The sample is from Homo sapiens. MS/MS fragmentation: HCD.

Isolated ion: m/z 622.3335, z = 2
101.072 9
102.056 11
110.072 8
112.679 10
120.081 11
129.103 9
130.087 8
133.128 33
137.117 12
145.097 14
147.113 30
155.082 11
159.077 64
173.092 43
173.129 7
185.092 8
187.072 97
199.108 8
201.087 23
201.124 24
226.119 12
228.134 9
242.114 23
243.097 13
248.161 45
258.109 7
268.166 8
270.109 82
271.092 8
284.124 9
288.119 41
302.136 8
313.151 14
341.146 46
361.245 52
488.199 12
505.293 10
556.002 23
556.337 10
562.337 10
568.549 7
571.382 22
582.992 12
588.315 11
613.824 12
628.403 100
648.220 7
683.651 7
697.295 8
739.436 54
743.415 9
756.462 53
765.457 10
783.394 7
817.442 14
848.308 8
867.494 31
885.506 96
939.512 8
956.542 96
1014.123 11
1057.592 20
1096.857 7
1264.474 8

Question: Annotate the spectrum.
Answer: 628.403 -> y6, 187.072 -> b2, 956.542 -> y9, 885.506 -> y8, 270.109 -> b3-H2O, 159.077 -> a2, 739.436 -> y7-NH3, 756.462 -> y7, 361.245 -> y3, 341.146 -> b4-H2O, 248.161 -> y2, 173.092 -> int. AT, 288.119 -> b3, 867.494 -> y8-H2O, 147.113 -> y1, 201.087 -> int. AE, 571.382 -> y5, 1057.592 -> y10, 145.097 -> int. AT-CO, 613.824 -> p-NH3 2+, 488.199 -> b5, 155.082 -> int. GP, 102.056 -> immonium E, 129.103 -> y1-H2O, 101.072 -> immonium Q, 284.124 -> int. TAE-H2O, 939.512 -> y9-NH3, 268.166 -> int. GPI, 130.087 -> y1-NH3, 302.136 -> int. TAE, 258.109 -> int. EQ

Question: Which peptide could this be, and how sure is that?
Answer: DATAEQGPILTK
Conf.: very strong

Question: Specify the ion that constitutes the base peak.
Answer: m/z 628.403 is assigned as y6, that is, the last 6 residues (GPILTK), charge 1+.

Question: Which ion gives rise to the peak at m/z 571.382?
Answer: For m/z 571.382, the assignment is y5: the last 5 residues (PILTK), charge 1+.

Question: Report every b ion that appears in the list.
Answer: b2, b3 and b5.